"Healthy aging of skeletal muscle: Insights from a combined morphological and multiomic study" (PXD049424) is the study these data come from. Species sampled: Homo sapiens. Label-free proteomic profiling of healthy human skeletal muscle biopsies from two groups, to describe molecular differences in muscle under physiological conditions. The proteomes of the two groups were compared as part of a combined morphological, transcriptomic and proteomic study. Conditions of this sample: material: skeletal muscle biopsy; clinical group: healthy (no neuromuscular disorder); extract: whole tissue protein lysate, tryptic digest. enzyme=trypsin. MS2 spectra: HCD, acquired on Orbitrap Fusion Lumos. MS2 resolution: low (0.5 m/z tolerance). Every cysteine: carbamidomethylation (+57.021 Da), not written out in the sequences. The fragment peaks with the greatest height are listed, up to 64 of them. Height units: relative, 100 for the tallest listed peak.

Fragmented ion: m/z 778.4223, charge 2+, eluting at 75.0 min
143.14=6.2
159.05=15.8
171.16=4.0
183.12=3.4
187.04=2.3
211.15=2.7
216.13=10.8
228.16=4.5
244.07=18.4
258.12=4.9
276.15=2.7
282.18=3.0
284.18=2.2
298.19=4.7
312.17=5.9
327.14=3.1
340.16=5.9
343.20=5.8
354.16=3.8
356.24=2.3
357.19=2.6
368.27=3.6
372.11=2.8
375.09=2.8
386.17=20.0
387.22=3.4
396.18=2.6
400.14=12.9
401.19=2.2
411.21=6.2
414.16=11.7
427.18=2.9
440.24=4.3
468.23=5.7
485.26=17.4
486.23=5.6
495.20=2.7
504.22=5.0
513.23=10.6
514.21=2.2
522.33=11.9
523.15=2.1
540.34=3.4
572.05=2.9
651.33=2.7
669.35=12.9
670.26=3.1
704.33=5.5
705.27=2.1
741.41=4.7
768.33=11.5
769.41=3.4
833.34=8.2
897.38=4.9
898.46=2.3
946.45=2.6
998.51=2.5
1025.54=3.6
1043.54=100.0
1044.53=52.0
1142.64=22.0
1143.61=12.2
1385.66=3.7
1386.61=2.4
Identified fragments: y2 at 276.15; y3 at 375.09; y4 at 504.22; y6 at 704.33; y7 at 833.34; y8 at 946.45; y9 at 1043.54; y9++ at 522.33; y10 at 1142.64; y12 at 1385.66; b2 at 171.16; b3 at 228.16; b4 at 414.16; b5 at 513.23; y2-H2O at 258.12; y3-H2O at 357.19; y9-H2O at 1025.54; b4-H2O at 396.18; b5-H2O at 495.20; a2 at 143.14; a4 at 386.17; a5 at 485.26; imm W at 159.05; b5 iso1 at 514.21; y9 iso1 at 1044.53; y10 iso1 at 1143.61; y12 iso1 at 1386.61
First choice: GIGWVPIESLEVEK (near certain, 99%)
Mods: none
Theoretical neutral mass: 1554.8294 Da
Precursor mass error: +0.4 ppm
Backbone bonds with an ion: 10 of 13
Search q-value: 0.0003
From protein: Nebulin (NEB, P20929)
Species: Homo sapiens
Measured neutral mass: 1554.830 Da
Residues whose order the peaks leave open: G1-I2, S9-L10, E13-K14